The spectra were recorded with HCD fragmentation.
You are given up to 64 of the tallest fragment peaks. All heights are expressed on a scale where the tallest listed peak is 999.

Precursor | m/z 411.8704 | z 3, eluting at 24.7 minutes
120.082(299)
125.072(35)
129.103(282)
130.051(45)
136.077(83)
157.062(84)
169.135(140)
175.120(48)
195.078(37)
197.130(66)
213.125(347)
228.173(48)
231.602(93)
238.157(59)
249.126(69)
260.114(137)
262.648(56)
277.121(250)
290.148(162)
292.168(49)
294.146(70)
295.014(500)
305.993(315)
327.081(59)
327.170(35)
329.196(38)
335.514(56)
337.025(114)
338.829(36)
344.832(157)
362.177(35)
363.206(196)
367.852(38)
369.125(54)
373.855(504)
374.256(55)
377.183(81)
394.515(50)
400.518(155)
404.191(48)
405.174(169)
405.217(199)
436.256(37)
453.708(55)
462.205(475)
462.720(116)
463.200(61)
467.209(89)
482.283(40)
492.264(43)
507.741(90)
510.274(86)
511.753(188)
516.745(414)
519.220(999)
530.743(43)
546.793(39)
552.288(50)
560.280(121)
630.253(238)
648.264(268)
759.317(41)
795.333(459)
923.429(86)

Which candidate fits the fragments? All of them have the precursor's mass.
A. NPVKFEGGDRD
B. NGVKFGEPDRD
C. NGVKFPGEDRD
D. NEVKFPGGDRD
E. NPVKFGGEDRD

NPVKFEGGDRD, option A.

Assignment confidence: confident, 99%
Peaks accounted for:
120.082	imm F
195.078	b2-NH3
231.602	y4^2
260.114	y5^2
290.148	y2
294.146	b3-NH3
373.855	y10^3
405.174	y3
405.217	internal-KFE
453.708	y8-NH3^2
511.753	y9^2
519.220	y5
560.280	y10^2
630.253	y6-H2O
648.264	y6
795.333	y7
923.429	y8